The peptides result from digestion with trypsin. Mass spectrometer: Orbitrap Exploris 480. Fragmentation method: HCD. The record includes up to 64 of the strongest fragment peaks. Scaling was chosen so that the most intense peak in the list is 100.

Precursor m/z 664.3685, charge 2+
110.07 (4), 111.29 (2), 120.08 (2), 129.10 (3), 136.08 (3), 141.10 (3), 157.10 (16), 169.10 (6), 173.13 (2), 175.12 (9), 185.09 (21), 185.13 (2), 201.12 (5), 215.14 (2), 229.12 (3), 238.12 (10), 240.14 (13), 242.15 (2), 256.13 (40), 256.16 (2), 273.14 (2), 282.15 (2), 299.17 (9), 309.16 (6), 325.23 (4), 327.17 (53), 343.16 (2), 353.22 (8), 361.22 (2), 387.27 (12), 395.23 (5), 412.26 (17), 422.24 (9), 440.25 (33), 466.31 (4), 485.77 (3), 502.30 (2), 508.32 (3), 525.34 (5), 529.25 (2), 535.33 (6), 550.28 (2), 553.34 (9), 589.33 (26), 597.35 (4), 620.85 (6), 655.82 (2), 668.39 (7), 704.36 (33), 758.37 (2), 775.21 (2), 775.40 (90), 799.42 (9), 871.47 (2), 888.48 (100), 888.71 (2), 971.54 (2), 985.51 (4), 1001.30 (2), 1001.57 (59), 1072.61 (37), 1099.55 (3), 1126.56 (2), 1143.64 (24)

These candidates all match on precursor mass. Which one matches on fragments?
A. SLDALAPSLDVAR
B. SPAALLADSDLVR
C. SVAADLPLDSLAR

Candidate B, SPAALLADSDLVR. For the b and y ions, the match counts are 3 for A, 16 for B and 2 for C.

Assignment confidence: confident
Marked peaks:
- 888.48: y8
- 775.40: y7
- 1001.57: y9
- 327.17: b4
- 256.13: b3
- 1072.61: y10
- 704.36: y6
- 440.25: b5
- 589.33: y5
- 1143.64: y11
- 185.09: b2
- 412.26: a5
- 157.10: a2
- 240.14: PAA internal
- 387.27: y3
- 238.12: b3-H2O
- 299.17: a4
- 553.34: b6
- 175.12: y1
- 422.24: b5-H2O
- 353.22: PAAL internal
- 309.16: b4-H2O
- 169.10: PA internal
- 620.85: y12++
- 535.33: b6-H2O
- 525.34: a6
- 201.12: DL-CO internal
- 466.31: PAALL internal
- 229.12: DL internal
- 141.10: PA-CO internal
- 256.16: AAL internal
- 185.13: AL internal
- 502.30: y4
- 758.37: y7-NH3